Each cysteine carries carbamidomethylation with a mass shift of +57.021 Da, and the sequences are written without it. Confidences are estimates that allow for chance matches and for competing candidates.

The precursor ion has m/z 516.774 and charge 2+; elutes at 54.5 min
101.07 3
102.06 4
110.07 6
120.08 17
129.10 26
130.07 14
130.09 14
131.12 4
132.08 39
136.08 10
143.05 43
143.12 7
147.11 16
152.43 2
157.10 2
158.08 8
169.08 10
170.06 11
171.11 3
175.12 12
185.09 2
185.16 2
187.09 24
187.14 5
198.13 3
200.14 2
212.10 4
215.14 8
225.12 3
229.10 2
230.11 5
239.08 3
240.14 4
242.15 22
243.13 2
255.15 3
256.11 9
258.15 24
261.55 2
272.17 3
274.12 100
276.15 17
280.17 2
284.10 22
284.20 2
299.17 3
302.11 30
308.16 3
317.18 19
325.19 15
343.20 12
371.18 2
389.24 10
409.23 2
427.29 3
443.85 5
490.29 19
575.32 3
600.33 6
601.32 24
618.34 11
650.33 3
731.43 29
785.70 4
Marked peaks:
147.11  y1
276.15  y2
389.24  y3
490.29  y4
618.34  y5
731.43  y6
302.11  b2
129.10  y1-H2O
130.09  y1-NH3
258.15  y2-H2O
600.33  y5-H2O
601.32  y5-NH3
284.10  b2-H2O
274.12  a2
187.14  internal TI-CO
212.10  internal QT-H2O
215.14  internal TI
225.12  internal IE-H2O
230.11  internal QT
242.15  internal IQ
243.13  internal IE
325.19  internal IQT-H2O
343.20  internal IQT
101.07  imm(Q)
102.06  imm(E)
Putative peptide: DWIQTIEK 0.99
Calculated mass: 1031.5288 Da
Explained intensity: 59%
Bond coverage: 6 of 7
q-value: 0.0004

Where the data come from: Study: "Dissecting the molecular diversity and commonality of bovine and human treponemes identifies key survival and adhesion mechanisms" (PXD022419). Sample details: material: cell pellet. Peptides were generated by digestion with trypsin. MS/MS acquired on Q Exactive.